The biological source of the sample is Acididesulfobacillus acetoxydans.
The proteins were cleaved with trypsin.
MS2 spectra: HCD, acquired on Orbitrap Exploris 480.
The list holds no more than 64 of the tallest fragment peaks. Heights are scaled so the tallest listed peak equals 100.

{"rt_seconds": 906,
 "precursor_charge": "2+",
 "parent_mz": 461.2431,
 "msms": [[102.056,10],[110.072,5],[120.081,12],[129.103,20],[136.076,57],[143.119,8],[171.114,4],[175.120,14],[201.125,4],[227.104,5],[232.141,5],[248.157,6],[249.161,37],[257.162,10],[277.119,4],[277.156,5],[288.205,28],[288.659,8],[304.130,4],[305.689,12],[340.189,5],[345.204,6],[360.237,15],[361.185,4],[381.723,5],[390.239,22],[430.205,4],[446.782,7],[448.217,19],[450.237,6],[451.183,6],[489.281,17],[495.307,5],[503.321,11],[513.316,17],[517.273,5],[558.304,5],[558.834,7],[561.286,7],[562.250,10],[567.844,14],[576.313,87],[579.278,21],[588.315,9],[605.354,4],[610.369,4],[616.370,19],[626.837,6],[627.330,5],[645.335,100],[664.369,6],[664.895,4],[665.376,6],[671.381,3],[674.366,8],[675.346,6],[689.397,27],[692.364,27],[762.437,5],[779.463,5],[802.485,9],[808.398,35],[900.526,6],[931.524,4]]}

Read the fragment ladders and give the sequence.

Precursor at m/z 461.2431 and 2+, hence neutral mass 920.472 Da.

y series from the C-terminal end, starting value H2O + H+ (19.018):
y1 175.120: +156.102 = R
y2 288.205: +113.085 = L/I
y4 517.273: +229.068 = maybe D + N; order not shown
y5 588.315: +71.042 = A
y6 645.335: +57.020 = G
y7 808.398: +163.063 = Y
Remainder from the last y ion to MH+: 113.08 = L/I

Combined: LYGA[229.068]LR. These steps give only the mass of each gap. L stands for leucine or isoleucine, which have the same mass.

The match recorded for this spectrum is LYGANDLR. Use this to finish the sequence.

ND weighs 229.070, for the gap of 229.068.
Whole peptide: calculated 920.472 Da, measured 920.472.

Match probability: 99%
Annotation: 136.076 [Imm-Y] | 175.120 [y1] | 249.161 [a2] | 277.156 [b2] | 288.205 [y2] | 517.273 [y4] | 588.315 [y5] | 645.335 [y6] | 808.398 [y7]
Probably co-isolated: KSSFELLSEGRK/3 at m/z 460.92, with 360.237 [y3] | 450.237 [b4] | 489.281 [y4] | 576.313 [y5] | 579.278 [b5] | 689.397 [y6] | 692.364 [b6] | 802.485 [y7] | 931.524 [y8]